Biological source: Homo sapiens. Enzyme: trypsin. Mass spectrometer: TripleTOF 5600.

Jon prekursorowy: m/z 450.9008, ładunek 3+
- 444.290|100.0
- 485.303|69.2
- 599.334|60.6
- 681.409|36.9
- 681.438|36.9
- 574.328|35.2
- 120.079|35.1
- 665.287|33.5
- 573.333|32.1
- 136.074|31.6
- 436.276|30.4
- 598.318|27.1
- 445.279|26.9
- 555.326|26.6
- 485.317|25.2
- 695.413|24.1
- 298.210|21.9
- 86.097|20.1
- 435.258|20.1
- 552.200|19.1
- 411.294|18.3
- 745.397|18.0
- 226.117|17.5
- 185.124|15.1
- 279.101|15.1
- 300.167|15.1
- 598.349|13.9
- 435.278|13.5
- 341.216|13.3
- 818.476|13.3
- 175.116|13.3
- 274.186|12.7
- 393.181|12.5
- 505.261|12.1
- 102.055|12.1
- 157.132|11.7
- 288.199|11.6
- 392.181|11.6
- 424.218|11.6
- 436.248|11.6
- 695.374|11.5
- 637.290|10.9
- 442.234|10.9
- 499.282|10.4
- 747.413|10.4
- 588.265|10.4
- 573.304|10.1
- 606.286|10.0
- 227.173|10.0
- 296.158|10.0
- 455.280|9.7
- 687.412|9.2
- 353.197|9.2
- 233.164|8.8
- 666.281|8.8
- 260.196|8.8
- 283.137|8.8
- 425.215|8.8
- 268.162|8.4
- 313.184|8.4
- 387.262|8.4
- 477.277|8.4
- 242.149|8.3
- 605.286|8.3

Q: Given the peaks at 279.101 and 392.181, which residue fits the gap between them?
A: The interval measures 113.080 and matches leucine or isoleucine (L/I), residue mass 113.084.

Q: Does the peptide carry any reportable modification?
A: Yes. Reportable: carbamidomethylation on C5.

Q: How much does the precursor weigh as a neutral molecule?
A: Evaluating 3 × (m/z − 1.00728) gives 1349.681 Da.

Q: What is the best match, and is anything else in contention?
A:
1. YDLLC(+57.02)LEGLVR | 99%

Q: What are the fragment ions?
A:
m/z 86.097: Imm-L/I
m/z 102.055: Imm-E
m/z 136.074: Imm-Y
m/z 175.116: y1
m/z 274.186: y2
m/z 279.101: b2
m/z 387.262: y3
m/z 392.181: b3
m/z 444.290: y4
m/z 505.261: b4
m/z 555.326: y5-H2O
m/z 573.333: y5
m/z 665.287: b5